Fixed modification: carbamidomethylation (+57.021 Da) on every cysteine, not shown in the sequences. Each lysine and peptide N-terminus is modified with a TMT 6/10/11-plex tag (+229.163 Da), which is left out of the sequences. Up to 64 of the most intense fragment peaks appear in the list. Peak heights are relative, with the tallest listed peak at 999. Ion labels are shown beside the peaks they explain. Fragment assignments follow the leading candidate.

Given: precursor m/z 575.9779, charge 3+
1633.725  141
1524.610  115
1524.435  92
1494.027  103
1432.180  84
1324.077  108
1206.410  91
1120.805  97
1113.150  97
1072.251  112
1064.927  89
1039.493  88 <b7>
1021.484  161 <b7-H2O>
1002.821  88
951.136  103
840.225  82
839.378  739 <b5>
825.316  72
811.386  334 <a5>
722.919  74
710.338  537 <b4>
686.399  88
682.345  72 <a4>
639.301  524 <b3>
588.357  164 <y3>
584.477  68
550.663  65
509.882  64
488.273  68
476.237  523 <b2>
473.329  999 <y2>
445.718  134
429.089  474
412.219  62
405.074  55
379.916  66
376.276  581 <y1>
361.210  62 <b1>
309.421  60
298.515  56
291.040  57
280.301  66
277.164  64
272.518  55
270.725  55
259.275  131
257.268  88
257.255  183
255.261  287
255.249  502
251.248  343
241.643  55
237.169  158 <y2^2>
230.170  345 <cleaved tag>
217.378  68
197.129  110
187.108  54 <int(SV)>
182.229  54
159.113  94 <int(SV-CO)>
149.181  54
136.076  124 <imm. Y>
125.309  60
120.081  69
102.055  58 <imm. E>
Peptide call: MDYAEISVDPK 99%
Modifications: only the fixed ones; Theoretical neutral mass: 1724.9061 Da; Cleavages seen: 9 of 10; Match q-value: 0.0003; Species: Cyprinodon variegatus; Stretches of unproven order: I6-S7

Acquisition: Organism(s): Cyprinodon variegatus. The sample: run type: fraction series; material: liver; sex: male; TMT mix: 5 ethinyl estradiol 100 ng/L pools and 5 solvent control (DMSO) pools; time: 7 days exposure. For digestion, trypsin was used. The mass spectrometer used for acquisition was LTQ Orbitrap Elite.